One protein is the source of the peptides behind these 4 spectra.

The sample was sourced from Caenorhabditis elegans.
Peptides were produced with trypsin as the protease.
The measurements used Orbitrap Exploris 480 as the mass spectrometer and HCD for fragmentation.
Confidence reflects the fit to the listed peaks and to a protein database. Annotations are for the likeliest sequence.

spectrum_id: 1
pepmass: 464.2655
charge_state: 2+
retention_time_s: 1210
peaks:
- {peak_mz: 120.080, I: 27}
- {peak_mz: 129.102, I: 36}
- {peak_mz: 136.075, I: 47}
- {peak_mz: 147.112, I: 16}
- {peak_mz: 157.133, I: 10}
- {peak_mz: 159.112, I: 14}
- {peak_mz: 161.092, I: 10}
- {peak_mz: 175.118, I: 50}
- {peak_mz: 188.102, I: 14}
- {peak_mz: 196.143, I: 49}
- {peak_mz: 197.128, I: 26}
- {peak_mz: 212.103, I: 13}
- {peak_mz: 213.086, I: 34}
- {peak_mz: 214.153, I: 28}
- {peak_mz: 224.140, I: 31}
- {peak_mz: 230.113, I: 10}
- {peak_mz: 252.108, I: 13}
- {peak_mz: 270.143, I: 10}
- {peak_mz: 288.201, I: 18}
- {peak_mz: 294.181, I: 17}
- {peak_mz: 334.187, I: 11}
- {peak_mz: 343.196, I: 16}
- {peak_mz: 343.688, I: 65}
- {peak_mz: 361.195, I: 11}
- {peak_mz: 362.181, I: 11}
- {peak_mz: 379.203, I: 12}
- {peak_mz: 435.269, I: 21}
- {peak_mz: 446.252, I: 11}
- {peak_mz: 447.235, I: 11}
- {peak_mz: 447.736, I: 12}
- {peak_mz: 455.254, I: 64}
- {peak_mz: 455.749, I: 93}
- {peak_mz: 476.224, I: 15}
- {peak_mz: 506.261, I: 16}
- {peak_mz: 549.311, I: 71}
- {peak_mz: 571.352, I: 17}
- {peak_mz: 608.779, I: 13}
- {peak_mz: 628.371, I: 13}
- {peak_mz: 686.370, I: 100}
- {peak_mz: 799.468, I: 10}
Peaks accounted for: [(686.370, "y5"), (455.749, "prec-NH3++"), (549.311, "y4"), (343.688, "y5++"), (455.254, "prec-H2O++"), (175.118, "y1"), (224.140, "b2-H2O"), (214.153, "a2"), (120.080, "imm F"), (435.269, "y3"), (288.201, "y2"), (476.224, "b4-NH3"), (252.108, "internal HN"), (379.203, "b3"), (361.195, "b3-H2O"), (362.181, "b3-NH3")]
Leading candidate: QLHNFIR (probable)

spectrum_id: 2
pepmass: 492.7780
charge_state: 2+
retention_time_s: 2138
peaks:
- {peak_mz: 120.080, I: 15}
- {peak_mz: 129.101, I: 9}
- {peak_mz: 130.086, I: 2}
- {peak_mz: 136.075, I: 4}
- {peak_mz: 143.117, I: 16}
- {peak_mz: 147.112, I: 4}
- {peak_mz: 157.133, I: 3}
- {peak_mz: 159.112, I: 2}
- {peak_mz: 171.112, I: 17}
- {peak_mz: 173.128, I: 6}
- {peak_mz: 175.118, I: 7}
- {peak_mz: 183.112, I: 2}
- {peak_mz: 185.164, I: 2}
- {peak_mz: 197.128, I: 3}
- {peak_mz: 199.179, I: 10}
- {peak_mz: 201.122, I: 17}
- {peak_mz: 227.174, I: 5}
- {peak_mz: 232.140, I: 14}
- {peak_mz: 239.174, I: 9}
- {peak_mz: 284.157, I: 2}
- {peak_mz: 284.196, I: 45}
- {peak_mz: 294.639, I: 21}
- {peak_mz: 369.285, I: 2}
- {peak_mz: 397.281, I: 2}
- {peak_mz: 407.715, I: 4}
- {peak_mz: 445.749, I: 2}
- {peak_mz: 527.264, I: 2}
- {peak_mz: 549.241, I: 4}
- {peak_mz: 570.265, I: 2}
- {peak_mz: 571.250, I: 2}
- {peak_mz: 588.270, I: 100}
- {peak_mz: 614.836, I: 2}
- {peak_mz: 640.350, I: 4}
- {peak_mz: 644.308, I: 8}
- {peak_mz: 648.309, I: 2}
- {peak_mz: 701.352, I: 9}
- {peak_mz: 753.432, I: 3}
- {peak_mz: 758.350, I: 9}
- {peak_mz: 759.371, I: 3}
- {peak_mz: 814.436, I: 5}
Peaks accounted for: [(588.270, "y6"), (284.196, "b3"), (294.639, "y6++"), (171.112, "b2"), (143.117, "a2"), (232.140, "y2"), (199.179, "internal LL-CO"), (701.352, "y7"), (175.118, "y1"), (814.436, "y8"), (227.174, "internal LL"), (571.250, "y6-NH3"), (570.265, "y6-H2O"), (397.281, "b4"), (369.285, "a4")]
Leading candidate: GLLLPGSDGR (secure)

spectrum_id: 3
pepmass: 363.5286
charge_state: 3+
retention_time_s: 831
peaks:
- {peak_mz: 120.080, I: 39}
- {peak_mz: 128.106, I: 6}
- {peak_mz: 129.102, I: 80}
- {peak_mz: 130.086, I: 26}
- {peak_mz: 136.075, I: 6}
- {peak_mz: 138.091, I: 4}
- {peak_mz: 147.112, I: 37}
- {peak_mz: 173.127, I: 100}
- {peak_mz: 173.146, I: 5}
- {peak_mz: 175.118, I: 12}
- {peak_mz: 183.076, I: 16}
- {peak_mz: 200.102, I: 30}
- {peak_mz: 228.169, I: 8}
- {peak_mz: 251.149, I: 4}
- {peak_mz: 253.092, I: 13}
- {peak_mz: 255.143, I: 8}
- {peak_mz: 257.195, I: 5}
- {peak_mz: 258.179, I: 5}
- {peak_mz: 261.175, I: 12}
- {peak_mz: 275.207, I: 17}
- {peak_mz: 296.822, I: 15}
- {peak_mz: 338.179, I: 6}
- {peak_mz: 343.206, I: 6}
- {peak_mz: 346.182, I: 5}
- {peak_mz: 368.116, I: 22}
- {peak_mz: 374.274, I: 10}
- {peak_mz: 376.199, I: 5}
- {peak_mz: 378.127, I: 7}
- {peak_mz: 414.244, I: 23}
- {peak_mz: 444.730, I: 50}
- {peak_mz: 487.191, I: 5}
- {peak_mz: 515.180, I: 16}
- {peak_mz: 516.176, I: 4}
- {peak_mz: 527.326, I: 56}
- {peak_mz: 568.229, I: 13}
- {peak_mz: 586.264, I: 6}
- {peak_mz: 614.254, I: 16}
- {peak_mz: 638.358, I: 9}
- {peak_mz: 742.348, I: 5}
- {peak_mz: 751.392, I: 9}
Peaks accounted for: [(173.127, "a2"), (129.102, "y1-H2O"), (444.730, "y7++"), (120.080, "imm F"), (147.112, "y1"), (130.086, "y1-NH3"), (368.116, "internal HDD"), (275.207, "y2"), (296.822, "y7+++"), (253.092, "internal HD"), (568.229, "b5"), (261.175, "y4++"), (374.274, "y3"), (751.392, "y6"), (228.169, "internal VK"), (378.127, "internal DDF"), (338.179, "b3"), (257.195, "y2-H2O"), (376.199, "y6++"), (258.179, "y2-NH3"), (251.149, "internal IH")]
Leading candidate: SIHDDFVKK (secure)

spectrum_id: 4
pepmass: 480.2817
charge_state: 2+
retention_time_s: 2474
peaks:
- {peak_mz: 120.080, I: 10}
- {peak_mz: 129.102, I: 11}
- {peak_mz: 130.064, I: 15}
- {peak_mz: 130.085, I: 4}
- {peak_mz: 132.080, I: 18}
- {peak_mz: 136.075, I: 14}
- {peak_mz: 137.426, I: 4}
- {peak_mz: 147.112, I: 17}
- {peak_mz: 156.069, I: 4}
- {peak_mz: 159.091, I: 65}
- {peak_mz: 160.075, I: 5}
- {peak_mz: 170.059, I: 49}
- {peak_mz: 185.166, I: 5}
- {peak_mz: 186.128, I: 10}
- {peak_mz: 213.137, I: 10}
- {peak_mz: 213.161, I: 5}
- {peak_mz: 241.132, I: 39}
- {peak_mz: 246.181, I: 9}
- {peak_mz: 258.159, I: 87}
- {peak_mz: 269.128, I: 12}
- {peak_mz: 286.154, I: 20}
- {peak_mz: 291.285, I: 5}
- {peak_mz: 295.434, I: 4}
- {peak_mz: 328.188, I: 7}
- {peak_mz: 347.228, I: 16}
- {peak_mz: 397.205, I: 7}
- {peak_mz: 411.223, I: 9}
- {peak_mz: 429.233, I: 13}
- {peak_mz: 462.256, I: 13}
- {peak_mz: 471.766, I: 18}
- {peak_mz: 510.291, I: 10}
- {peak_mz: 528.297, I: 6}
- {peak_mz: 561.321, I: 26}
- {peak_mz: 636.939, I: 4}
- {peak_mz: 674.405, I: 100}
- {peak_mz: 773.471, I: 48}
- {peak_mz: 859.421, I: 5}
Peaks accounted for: [(674.405, "y6"), (258.159, "a2"), (159.091, "imm W"), (773.471, "y7"), (561.321, "y5"), (286.154, "b2"), (471.766, "prec-NH3++"), (147.112, "y1"), (347.228, "y3"), (462.256, "y4"), (429.233, "internal IVDT"), (129.102, "y1-H2O"), (246.181, "y2"), (328.188, "internal IVD"), (213.161, "internal VI"), (185.166, "internal VI-CO"), (130.085, "y1-NH3")]
Leading candidate: WVIVDTVK (secure)

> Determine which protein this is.
10-formyltetrahydrofolate dehydrogenase (alh-3, G5ECV9).

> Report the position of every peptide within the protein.
QLHNFIR (227-233), GLLLPGSDGR (286-295), WVIVDTVK (296-303), SIHDDFVKK (724-732).

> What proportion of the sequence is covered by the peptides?
Together they cover 34 out of 908 residues (4%).